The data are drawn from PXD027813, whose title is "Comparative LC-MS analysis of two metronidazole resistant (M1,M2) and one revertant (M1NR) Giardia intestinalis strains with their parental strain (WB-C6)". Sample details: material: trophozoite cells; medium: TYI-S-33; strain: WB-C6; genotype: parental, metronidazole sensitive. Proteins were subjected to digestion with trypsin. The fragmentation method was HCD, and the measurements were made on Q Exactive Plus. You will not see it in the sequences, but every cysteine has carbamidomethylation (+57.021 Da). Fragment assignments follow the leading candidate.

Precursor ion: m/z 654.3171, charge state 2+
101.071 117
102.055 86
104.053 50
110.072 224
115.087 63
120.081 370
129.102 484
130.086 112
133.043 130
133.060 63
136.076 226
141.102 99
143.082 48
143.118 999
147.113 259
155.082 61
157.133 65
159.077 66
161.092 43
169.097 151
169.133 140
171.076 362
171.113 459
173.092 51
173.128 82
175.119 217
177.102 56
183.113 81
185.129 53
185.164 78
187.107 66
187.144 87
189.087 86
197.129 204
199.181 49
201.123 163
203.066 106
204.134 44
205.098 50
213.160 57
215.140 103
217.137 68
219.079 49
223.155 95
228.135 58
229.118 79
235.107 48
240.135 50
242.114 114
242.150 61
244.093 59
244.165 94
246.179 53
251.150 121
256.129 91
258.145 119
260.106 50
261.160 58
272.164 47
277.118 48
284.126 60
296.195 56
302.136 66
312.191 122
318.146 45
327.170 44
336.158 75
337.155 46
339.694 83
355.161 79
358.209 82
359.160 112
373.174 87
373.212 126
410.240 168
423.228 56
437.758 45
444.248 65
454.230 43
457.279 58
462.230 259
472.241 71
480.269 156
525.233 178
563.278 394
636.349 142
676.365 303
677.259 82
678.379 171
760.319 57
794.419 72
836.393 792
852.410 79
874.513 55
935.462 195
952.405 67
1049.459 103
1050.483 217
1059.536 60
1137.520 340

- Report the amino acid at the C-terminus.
  R (arginine).

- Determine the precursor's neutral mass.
  1306.620 Da = 2 × (m/z − 1.00728).

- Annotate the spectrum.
  175.12 is y1 +R, 462.23 is y4 +GTE, 563.28 is y5 +T, 676.37 is y6 +L, 836.39 is y7 +C, 935.46 is y8 +V, 1050.48 is y9 +D, 1137.52 is y10 +S, 171.11 is b2 +GI, 258.15 is b3 +S, 373.17 is b4 +D, 472.24 is b5 +V, 240.14 is b3-18, 355.16 is b4-18, 454.23 is b5-18, 143.12 is a2, 444.25 is a5, 284.13 is internal SDV-18, 302.14 is internal SDV, 102.06 is imm E, 133.04 is imm C(cam)

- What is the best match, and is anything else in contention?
  GISDVCLTGTER (firm)

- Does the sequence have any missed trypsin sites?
  Zero.

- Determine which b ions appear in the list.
  b2, b3, b4 and b5.

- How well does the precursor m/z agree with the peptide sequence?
  The expected m/z is 654.3166, making the error +0.7 ppm.